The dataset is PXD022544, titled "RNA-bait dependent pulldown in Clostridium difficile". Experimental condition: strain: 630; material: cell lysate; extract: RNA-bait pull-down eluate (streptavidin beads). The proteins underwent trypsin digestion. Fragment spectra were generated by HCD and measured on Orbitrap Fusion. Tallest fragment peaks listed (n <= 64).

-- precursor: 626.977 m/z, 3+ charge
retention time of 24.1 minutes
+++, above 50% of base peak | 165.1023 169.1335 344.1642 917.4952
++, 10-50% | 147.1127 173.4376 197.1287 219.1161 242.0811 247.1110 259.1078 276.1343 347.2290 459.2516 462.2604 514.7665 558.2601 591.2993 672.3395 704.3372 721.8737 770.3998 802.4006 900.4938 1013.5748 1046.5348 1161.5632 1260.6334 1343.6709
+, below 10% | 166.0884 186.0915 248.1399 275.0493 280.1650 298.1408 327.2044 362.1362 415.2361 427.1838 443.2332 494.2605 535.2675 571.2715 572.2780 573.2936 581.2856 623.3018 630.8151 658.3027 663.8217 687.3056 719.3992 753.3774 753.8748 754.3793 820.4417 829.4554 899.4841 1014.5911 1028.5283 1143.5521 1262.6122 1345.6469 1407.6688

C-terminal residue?
K (lysine).

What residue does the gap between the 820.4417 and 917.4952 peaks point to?
A gap of 97.0535 fits proline (P), residue mass 97.0528.

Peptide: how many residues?
16 residues in total.

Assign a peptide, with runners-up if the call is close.
1. FQPVM(ox)VDEPTKEDSIK (confidence 99%)

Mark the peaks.
147.1127 → y1
169.1335 → internal PV-28
197.1287 → internal PV
219.1161 → internal VM(ox)-28
247.1110 → internal VM(ox)
248.1399 → a2
259.1078 → b2-17
276.1343 → b2
327.2044 → internal PTK
344.1642 → internal PVM(ox)
347.2290 → y3
362.1362 → internal M(ox)VD
443.2332 → internal PVM(ox)V
459.2516 → y8(2+)
462.2604 → y4
514.7665 → y9-18(2+)
535.2675 → y14(3+)
558.2601 → internal PVM(ox)VD
571.2715 → internal PTKED
572.2780 → y10-18(2+)
573.2936 → y5-18
581.2856 → y10(2+)
591.2993 → y5
630.8151 → y11(2+)
658.3027 → internal PTKEDS
672.3395 → y12-64(2+)
687.3056 → internal PVM(ox)VDE
704.3372 → y12(2+)
719.3992 → y6
721.8737 → y13-64(2+)
753.8748 → y13(2+)
754.3793 → y13(2+) isotope
770.3998 → y14-64(2+)
802.4006 → y14(2+)
820.4417 → y7
899.4841 → y8-18
917.4952 → y8
1028.5283 → y9-18
1046.5348 → y9
1143.5521 → y10-18
1161.5632 → y10
1260.6334 → y11
1343.6709 → y12-64
1407.6688 → y12